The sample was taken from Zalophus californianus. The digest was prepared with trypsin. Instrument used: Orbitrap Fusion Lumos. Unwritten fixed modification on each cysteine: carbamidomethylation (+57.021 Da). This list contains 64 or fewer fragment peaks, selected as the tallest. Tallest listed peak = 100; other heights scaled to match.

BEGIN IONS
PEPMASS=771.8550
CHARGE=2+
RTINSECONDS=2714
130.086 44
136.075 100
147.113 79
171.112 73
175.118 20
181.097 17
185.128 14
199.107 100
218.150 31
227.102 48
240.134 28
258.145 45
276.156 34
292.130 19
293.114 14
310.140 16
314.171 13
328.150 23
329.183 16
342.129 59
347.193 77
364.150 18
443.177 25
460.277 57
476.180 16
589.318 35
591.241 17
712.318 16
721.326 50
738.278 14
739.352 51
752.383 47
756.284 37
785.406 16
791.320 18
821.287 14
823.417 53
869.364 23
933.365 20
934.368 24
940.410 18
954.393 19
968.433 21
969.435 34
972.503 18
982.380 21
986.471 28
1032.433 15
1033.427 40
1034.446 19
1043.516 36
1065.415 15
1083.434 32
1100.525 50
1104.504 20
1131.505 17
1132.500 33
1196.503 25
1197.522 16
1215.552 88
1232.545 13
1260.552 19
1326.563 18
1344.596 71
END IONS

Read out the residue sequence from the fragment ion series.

Converting the precursor at m/z 771.8550 (2+) to neutral mass gives 1541.695 Da.

y ladder (C-terminus first), start = water + proton (19.018):
y1 147.113: +128.095 = K
y2 276.156: +129.043 = E
y3 347.193: +71.037 = A
y4 460.277: +113.084 = L/I
y5 589.318: +129.041 = E
y6 752.383: +163.065 = Y
y7 823.417: +71.034 = A
y ion 1100.525: +277.108 = a gap that may be N + Y (this step gives no order)
y ion 1215.552: +115.027 = D
y ion 1344.596: +129.044 = E
Mass difference, last y ion to MH+: 198.11 = a gap that may be P + T (this step gives no order)

b series, reading in from the N-terminus, initial value a proton (1.007):
b2 199.107: +198.100 = a gap that may be P + T (this step gives no order)
b3 328.150: +129.043 = E
b4 443.177: +115.027 = D
b ion 791.320: +348.143 = a gap, not read here
b ion 954.393: +163.073 = Y
b ion 1083.434: +129.041 = E
b ion 1196.503: +113.069 = L/I
The whole peptide (MH+ - H2O) lies 328.19 above the last b ion, matching a gap, not read here

Result: [198.100]ED[277.108]AYELAEK, incomplete where a mass is shown. Each L may be isoleucine.

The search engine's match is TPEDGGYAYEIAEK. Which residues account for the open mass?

The gap of 198.100 is TP, calculated 198.100.
The gap of 277.108 is GGY, calculated 277.106.
Calculated mass 1541.689 Da; observed 1541.695 Da.

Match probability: 0.99
Identified fragments:
y_1-NH3 130.086
imm. Y 136.075
y_1 147.113
a_2 171.112
b_2-H2O 181.097
IA internal 185.128
b_2 199.107
PE internal 227.102
y_2-H2O 258.145
y_2 276.156
GYA internal 292.130
YE internal 293.114
b_3-H2O 310.140
EIA internal 314.171
b_3 328.150
y_3-H2O 329.183
PED internal 342.129
y_3 347.193
AYE internal 364.150
b_4 443.177
y_4 460.277
y_5 589.318
y_13-H2O^2 712.318
y_13^2 721.326
y_6 752.383
b_8 791.320
y_7 823.417
b_9 954.393
b_10-H2O 1065.415
b_10 1083.434
y_10 1100.525
b_11 1196.503
y_11 1215.552
y_12 1344.596